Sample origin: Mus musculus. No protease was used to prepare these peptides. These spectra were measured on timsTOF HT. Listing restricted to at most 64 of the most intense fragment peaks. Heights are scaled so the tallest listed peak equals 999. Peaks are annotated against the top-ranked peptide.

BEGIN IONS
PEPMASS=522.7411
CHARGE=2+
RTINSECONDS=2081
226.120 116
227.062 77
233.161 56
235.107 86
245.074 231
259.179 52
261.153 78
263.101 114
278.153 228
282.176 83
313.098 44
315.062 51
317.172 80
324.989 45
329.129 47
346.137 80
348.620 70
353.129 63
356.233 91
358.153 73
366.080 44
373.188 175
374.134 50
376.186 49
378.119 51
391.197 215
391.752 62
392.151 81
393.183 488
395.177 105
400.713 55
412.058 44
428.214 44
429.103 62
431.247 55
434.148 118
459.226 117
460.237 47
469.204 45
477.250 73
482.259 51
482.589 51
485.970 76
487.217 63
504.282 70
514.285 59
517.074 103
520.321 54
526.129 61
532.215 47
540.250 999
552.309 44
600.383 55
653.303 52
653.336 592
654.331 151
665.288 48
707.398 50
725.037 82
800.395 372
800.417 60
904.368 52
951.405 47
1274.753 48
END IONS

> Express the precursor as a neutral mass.
A neutral mass of 1043.468 Da follows from (m/z − 1.00728) × 2.

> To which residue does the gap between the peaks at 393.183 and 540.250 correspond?
The gap equals 147.067 and corresponds to phenylalanine (F), which has a residue mass of 147.068.

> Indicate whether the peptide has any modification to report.
No, there is none to report.

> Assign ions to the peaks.
278.153 -> y2 +KM, 393.183 -> y3 +D, 540.250 -> y4 +F, 653.336 -> y5 +L, 800.395 -> y6 +F, 245.074 -> b2 +ED, 392.151 -> b3 +F, 374.134 -> b3-H2O, 487.217 -> b4-H2O, 235.107 -> internal-DF-CO, 263.101 -> internal-DF, 376.186 -> internal-DFL, 391.197 -> internal-FDK, 504.282 -> internal-LFDK

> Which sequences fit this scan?
EDFLFDKM
Match probability: 99%

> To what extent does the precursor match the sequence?
Calculated m/z 522.7390 implies an error of +4.1 ppm.

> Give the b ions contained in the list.
b2 and b3.

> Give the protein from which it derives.
MTOR-associated protein MEAK7 (Meak7, Q8K0P3), residues 397 to 404.